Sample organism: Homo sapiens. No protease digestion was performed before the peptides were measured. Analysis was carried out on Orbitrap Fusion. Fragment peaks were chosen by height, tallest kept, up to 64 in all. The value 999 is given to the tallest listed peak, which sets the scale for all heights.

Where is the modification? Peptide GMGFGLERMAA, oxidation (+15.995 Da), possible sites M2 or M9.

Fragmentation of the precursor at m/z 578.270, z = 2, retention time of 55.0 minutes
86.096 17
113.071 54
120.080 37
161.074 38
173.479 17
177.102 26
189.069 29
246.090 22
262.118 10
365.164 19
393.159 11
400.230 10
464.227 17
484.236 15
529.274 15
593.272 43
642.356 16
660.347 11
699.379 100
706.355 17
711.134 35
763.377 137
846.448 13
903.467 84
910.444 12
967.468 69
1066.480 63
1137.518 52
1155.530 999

Placement on M9 fits y5 at 593.272, y7 at 763.377 and y9 at 967.468; placement on M2 does not. So it is M9: GMGFGLERM[Oxidation]AA.

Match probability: 0.99
Fragment assignments:
* 464.227 = y4
* 593.272 = y5 +E
* 706.355 = y6 +L
* 763.377 = y7 +G
* 910.444 = y8 +F
* 967.468 = y9 +G
* 484.236 = y9++
* 189.069 = b2 +GM
* 246.090 = b3 +G
* 393.159 = b4 +F
* 1066.480 = b10
* 400.230 = y4-CH4SO
* 529.274 = y5-CH4SO
* 642.356 = y6-CH4SO
* 699.379 = y7-CH4SO
* 846.448 = y8-CH4SO
* 903.467 = y9-CH4SO
* 161.074 = a2
* 365.164 = a4
* 1155.530 = precursor
* 262.118 = internal-GFG
* 86.096 = L/I immonium
* 120.080 = F immonium